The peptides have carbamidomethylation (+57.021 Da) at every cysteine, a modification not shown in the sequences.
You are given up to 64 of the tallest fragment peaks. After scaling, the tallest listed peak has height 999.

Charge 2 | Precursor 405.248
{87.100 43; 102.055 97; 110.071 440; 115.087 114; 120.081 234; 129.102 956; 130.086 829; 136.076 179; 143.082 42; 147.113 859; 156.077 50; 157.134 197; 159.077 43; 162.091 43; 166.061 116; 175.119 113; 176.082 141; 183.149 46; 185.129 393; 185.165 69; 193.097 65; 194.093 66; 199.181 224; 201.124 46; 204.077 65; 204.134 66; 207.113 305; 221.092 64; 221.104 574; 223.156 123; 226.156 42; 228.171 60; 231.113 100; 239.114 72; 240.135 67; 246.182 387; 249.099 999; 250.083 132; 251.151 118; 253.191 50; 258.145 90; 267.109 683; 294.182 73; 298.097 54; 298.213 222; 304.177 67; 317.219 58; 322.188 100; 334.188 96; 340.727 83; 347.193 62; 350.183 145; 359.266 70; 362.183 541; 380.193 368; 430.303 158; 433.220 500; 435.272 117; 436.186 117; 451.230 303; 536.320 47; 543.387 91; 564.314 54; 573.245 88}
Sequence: EHIALVK (confidence 99%)
Chemical formula: C37H64N10O10 | Bonds covered: 6 of 6 | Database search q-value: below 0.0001 | Precursor neutral mass: 808.481 Da | Order taken from the database: none
Fragment ions: {"a1": 102.055, "Imm-H": 110.071, "y1-H2O": 129.102, "y1-NH3": 130.086, "y1": 147.113, "int IA-CO": 157.134, "int IA": 185.129, "int HI-CO": 223.156, "y2-H2O": 228.171, "a2": 239.114, "y2": 246.182, "b2-H2O": 249.099, "int HI": 251.151, "b2": 267.109, "int IAL": 298.213, "int HIA": 322.188, "y6(2+)": 340.727, "y3": 359.266, "b3-H2O": 362.183, "b3": 380.193, "y4": 430.303, "b4-H2O": 433.220, "int HIAL": 435.272, "b4": 451.230, "a5": 536.320, "y5": 543.387, "b5": 564.314}

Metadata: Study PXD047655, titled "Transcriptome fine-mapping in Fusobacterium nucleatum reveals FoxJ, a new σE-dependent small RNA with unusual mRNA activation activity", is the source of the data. Source organism: Fusobacterium nucleatum subsp. nucleatum ATCC 23726. Sample conditions: strain: ATCC 23726; material: cells; genome: NZ_CP028109.1. The proteins were cleaved with trypsin. Data were collected with HCD fragmentation on Orbitrap Fusion.